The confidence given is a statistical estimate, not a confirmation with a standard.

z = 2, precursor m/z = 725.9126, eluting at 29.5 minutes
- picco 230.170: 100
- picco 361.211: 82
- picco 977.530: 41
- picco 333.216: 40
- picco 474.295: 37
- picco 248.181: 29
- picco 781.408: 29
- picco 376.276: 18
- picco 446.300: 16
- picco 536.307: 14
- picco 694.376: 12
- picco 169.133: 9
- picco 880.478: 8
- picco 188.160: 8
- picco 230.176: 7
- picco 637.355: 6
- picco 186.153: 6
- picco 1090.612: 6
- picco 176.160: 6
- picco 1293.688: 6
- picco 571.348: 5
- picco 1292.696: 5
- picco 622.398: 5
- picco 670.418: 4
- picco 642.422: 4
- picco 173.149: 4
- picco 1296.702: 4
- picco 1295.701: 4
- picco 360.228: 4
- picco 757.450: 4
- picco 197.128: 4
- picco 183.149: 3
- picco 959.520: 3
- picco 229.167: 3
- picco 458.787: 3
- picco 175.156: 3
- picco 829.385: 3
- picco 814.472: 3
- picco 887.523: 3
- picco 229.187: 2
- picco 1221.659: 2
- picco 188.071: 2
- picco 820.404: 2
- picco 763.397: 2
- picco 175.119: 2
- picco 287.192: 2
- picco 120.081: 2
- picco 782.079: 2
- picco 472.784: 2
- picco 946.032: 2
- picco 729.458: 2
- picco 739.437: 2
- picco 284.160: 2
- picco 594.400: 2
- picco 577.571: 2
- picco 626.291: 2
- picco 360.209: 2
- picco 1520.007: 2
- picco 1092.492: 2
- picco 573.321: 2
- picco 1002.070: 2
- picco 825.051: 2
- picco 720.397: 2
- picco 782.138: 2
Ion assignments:
376.276 y1+
536.307 y2+
637.355 y3+
694.376 y4+
781.408 y5+
880.478 y6+
977.530 y7+
1090.612 y8+
361.211 b1+
474.295 b2+
571.348 b3+
670.418 b4+
757.450 b5+
814.472 b6+
763.397 y5-H2O+
959.520 y7-H2O+
739.437 b5-H2O+
333.216 a1+
446.300 a2+
642.422 a4+
729.458 a5+
169.133 internal-PV-CO
197.128 internal-PV
284.160 internal-PVS
230.170 tag ion
Best match: [TMT6plex]-MLPVSGTC[Carbamidomethyl]K[TMT6plex] (almost certain)
Monoisotopic mass: 1449.8089 Da; Precursor mass error: +1.2 ppm; Stretches of unproven order: none

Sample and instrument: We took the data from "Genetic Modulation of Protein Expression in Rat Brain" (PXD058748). The analysed material came from Rattus norvegicus. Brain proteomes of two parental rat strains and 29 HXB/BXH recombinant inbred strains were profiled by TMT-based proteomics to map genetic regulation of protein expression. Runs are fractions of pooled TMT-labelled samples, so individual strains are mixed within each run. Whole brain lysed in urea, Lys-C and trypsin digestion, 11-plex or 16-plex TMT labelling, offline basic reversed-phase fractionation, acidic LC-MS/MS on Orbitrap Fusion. The sample: material: whole brain. Protease: trypsin. Data were collected with HCD fragmentation on Orbitrap Fusion.